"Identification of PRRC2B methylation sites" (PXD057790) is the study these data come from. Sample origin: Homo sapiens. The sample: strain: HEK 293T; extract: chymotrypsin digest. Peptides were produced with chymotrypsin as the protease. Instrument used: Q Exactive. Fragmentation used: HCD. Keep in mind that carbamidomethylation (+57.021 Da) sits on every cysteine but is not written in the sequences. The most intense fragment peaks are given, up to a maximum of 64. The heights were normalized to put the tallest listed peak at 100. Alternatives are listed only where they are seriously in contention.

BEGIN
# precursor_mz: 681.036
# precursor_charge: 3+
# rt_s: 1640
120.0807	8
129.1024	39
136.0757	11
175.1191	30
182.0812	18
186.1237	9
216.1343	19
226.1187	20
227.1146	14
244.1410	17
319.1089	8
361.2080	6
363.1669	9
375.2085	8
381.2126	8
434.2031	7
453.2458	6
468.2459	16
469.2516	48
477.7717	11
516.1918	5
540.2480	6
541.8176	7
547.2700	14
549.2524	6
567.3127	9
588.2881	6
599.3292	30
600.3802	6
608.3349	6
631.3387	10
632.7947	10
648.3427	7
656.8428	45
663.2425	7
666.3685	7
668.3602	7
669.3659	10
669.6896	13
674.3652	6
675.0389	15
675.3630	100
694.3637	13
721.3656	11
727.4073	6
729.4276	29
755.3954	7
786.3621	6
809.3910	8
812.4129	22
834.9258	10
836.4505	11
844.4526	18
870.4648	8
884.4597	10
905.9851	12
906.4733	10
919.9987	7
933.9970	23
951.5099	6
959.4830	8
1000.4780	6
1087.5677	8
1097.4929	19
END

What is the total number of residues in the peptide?
17 residues.

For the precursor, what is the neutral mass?
2040.086 Da, found by subtracting 1.00728 from the m/z and multiplying the difference by 3.

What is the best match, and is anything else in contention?
NVRSMPIRKDDEVQVVR
ID confidence: almost certain, 99%
Other candidates: none found

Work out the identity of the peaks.
y1 = 175.12; a2 = 186.12; internal RS = 244.14; b8-NH3++ = 469.25; b8++ = 477.77; b9++ = 541.82; b5 = 588.29; b10++ = 599.33; y5 = 600.38; b11-NH3++ = 648.34; b11++ = 656.84; precursor-H2O+++ = 675.04; precursor-NH3+++ = 675.36; b12++ = 721.37; y12++ = 727.41; y6 = 729.43; b14++ = 834.93; y14++ = 836.45; y7 = 844.45; b15++ = 884.46; y15-NH3++ = 905.99; b16++ = 934.00; y8 = 959.48; y9 = 1087.57

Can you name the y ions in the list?
y1, y5, y6, y7, y8, y9, y12 and y14.

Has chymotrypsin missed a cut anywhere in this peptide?
There are none.

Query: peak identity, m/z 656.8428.
That peak, m/z 656.8428, is b11++: the first 11 residues (NVRSMPIRKDD), charge 2+.